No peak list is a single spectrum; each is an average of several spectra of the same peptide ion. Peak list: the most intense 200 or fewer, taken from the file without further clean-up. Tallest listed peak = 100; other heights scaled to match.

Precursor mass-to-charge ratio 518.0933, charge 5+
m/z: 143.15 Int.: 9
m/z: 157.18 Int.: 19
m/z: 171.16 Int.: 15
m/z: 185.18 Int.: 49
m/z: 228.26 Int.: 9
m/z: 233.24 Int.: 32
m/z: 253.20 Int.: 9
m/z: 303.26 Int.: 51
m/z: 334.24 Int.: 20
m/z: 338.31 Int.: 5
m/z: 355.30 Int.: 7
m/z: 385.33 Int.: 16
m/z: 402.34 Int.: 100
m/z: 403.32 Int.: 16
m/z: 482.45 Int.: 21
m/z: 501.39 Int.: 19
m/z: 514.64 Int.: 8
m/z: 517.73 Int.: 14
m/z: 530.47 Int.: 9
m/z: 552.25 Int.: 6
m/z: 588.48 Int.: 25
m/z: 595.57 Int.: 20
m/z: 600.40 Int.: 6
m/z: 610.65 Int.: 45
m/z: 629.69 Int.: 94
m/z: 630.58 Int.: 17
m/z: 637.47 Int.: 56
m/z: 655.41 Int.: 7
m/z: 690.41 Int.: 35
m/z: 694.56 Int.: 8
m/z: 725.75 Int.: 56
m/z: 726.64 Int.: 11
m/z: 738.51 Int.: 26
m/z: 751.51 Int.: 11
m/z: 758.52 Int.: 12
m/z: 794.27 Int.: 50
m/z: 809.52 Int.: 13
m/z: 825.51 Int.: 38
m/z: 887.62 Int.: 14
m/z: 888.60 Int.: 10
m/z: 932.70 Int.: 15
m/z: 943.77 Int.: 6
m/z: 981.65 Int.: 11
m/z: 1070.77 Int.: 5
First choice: RLLVLVTHHHQDHIEGLSVVQR 0.99
Monoisotopic mass: 2585.4303 Da
Peak annotations: 303.26 y2, 402.34 y3, 501.39 y4, 588.48 y5, 758.52 y7, 887.62 y8, 482.45 b4, 595.57 b5, 694.56 b6, 932.70 b8, 725.75 b12^2, 794.27 b13^2, 610.65 b15^3, 943.77 b16^2, 629.69 b16^3, 157.18 y1-H2O, 385.33 y3-NH3, 253.20 b2-NH3, 355.30 a3, 514.64 p-H2O^5, 403.32 y3 M+1, 888.60 y8 M+1

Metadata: This sample is of Zea mays origin. Ion dissociation was performed by HCD. Low-resolution MS/MS; allow 0.5 m/z on fragment masses.